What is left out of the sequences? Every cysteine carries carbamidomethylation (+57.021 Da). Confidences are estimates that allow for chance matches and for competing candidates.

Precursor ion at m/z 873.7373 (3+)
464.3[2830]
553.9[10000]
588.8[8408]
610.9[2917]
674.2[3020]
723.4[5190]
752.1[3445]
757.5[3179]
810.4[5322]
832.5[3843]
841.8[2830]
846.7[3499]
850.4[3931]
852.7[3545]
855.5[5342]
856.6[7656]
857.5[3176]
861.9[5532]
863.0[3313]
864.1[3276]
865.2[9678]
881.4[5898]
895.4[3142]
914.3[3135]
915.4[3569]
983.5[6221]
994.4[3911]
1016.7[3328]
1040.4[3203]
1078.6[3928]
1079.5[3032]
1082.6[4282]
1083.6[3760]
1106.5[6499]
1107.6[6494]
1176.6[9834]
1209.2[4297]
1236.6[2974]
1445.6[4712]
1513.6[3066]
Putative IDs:
#1 LKEMDFEFETENPNAM[+15.9949]NVFIGK (90%)
Modified residues: oxidation on M16
Error: -5.0 ppm
Share of listed intensity explained: 23%
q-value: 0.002
Protein's organism: Magallana gigas
Observed mass: 2618.190 Da
Order taken from the database: L1-F8, E9-E11, P13-N14, A15-V18, F19-G21
Assignments: y4 464.3; y10++ 553.9; y11++ 610.9; b12++ 757.5; y8 895.4; b8 1040.4; b18++ 1078.6; y10 1106.5; b21++ 1236.6; b12 1513.6

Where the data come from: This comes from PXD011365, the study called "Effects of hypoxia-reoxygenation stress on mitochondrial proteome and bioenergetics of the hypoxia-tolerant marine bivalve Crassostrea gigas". The sample is from Magallana gigas. Sample conditions: material: gill mitochondria; extract: phosphoprotein-enriched mitochondrial proteins. The proteins underwent trypsin digestion. Fragment masses are of low resolution, good to about 0.5 m/z.